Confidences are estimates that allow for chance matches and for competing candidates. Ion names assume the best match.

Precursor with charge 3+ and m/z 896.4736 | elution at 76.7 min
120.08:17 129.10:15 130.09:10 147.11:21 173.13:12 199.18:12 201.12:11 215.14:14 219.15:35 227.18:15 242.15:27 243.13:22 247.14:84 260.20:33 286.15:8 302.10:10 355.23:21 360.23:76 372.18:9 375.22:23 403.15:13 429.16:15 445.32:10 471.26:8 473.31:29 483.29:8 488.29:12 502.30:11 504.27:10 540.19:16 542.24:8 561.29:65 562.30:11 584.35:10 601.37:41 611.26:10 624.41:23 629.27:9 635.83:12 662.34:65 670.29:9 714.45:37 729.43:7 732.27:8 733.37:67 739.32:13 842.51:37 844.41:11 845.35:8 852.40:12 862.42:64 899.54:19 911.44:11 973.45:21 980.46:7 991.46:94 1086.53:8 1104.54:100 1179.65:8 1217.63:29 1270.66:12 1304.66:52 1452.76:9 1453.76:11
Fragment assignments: {"y1": 147.11, "y2": 260.20, "y3": 375.22, "y4": 504.27, "y5": 561.29, "y6": 662.34, "y7": 733.37, "y8": 862.42, "y9": 991.46, "y10": 1104.54, "y11": 1217.63, "y12": 1304.66, "b2": 247.14, "b3": 360.23, "b4": 473.31, "b5": 601.37, "b6": 714.45, "b7": 842.51, "b8": 899.54, "b11": 1270.66, "y1-H2O": 129.10, "y1-NH3": 130.09, "y8-H2O": 844.41, "y9-H2O": 973.45, "y10-H2O": 1086.53, "b5-NH3": 584.35, "b13-H2O": 1452.76, "b13-NH3": 1453.76, "a2": 219.15, "a4": 445.32, "int. LS-CO": 173.13, "int. IL-CO": 199.18, "int. LS": 201.12, "int. LE-CO": 215.14, "int. IL": 227.18, "int. LQ": 242.15, "int. LE": 243.13, "int. GED": 302.10, "int. ILQ": 355.23, "int. LEE": 372.18, "int. TGED": 403.15, "int. GPNC(+57.02)": 429.16, "int. LQLQ": 483.29, "int. FILQ": 502.30, "imm. F": 120.08}
What it could be:
1. VFILQLQGPNC(+57.02)LSILEEATGEDLK (99%)
Elemental formula: C119H195N29O39S | Calculated monoisotopic mass: 2686.3888 Da | Error: +3.8 ppm | Share of listed intensity explained: 87% | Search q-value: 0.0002 | Precursor neutral mass: 2686.399 Da | Residues whose order the peaks leave open: V1-F2, P9-C11

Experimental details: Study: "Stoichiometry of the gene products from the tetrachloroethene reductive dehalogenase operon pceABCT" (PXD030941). The origin of the sample is Dehalobacter restrictus. Proteolytic enzyme: trypsin. Spectra from Orbitrap Exploris 480, fragmentation method HCD.